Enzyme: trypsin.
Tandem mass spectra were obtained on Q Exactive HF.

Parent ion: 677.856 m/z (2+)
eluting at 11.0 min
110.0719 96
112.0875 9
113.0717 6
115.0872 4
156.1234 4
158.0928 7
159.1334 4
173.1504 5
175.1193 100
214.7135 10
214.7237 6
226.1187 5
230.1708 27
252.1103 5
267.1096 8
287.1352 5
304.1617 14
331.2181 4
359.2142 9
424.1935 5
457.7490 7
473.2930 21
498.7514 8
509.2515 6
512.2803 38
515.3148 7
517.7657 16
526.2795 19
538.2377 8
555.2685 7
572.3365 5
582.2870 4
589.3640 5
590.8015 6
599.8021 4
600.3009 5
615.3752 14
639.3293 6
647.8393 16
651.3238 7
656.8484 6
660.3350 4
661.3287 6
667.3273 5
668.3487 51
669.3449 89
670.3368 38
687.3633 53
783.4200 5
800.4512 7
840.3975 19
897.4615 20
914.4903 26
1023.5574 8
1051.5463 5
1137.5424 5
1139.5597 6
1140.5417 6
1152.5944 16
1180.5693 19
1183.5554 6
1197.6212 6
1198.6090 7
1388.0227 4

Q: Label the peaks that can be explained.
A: 175.12 -> y1 +R, 304.16 -> y2 +E, 555.27 -> y4 +NH, 668.35 -> y5 +I, 840.40 -> y7 +GD, 498.75 -> y8++ +R, 359.21 -> b1 +[TMT6plex]-E, 515.31 -> b2 +R, 572.34 -> b3 +G, 687.36 -> b4 +D, 800.45 -> b5 +I, 914.49 -> b6 +N, 457.75 -> b6++, 1051.55 -> b7 +H, 526.28 -> b7++, 590.80 -> b8++ +E, 158.09 -> y1-NH3, 287.14 -> y2-NH3, 424.19 -> y3-NH3, 538.24 -> y4-NH3, 651.32 -> y5-NH3, 670.34 -> b4-NH3, 783.42 -> b5-NH3, 897.46 -> b6-NH3, 517.77 -> b7-NH3++, 582.29 -> b8-NH3++, 331.22 -> a1, 1023.56 -> a7, 669.34 -> p-NH3++, 252.11 -> internal NH, 267.11 -> internal HE, 110.07 -> immonium H, 112.09 -> immonium R-NH3, 230.17 -> cleaved tag

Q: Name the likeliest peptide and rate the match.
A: [TMT6plex]-ERGDINHER (high, 99%)